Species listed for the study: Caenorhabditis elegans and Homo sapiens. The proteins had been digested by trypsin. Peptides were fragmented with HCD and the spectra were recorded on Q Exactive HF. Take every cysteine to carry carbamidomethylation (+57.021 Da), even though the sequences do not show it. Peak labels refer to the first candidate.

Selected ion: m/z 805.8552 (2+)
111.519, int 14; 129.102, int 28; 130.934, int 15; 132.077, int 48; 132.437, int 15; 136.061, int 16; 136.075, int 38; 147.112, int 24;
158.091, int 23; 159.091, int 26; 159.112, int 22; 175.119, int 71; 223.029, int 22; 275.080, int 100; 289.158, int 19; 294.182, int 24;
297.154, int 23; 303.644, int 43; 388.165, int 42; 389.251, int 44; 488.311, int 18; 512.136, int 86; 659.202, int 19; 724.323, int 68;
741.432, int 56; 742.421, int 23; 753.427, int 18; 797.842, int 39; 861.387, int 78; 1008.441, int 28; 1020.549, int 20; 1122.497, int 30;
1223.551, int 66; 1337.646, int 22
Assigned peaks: 175.12 is y(1) +R; 389.25 is y(3) +LT; 724.32 is y(6) +GM[+31.9898]D; 861.39 is y(7) +H; 1008.44 is y(8) +F; 1122.50 is y(9) +N; 1223.55 is y(10) +T; 275.08 is b(2) +NC; 388.17 is b(3) +L; 158.09 is y(1)-17
Sequence: NCLTNFHGM[+31.9898]DLTR, fairly confident
Formula: C65H103N21O23S2
Calculated mass: 1609.6977 Da
Error: -1.2 ppm
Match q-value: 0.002
Protein: Small ribosomal subunit protein eS1 (RPS3A, P61247)
Species: Homo sapiens
Observed mass: 1609.696 Da
Order not fixed by the main ion series: N1-C2, G8-D10, L11-T12